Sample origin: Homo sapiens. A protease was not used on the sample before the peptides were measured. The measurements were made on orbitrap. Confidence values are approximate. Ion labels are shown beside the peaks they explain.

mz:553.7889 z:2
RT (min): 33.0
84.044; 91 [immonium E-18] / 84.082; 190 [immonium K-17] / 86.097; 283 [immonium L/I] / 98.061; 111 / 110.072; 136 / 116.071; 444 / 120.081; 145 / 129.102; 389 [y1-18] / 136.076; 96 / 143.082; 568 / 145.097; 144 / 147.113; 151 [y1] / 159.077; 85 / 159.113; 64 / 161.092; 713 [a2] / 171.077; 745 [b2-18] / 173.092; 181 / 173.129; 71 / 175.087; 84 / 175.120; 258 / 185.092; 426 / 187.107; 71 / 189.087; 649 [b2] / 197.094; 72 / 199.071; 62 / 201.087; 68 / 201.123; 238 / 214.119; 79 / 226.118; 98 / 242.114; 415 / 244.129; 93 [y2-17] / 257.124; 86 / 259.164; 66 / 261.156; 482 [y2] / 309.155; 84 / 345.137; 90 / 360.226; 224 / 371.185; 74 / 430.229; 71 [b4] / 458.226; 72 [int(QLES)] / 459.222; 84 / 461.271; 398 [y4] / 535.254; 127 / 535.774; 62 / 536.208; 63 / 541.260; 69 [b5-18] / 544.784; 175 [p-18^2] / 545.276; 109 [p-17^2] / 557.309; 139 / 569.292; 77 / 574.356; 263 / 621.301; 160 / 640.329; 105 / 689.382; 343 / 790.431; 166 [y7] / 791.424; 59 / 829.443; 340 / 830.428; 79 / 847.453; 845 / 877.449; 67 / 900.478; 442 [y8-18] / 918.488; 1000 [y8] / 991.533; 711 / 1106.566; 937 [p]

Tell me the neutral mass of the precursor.
By the relation M = (m/z − 1.00728) × 2, M is 1105.563 Da.

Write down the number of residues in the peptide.
Its length is 10 residues.

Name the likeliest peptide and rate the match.
- STQLESSLNK (0.99)

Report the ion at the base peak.
Peak at m/z 918.488, assigned y8: the last 8 residues (QLESSLNK), charge 1+.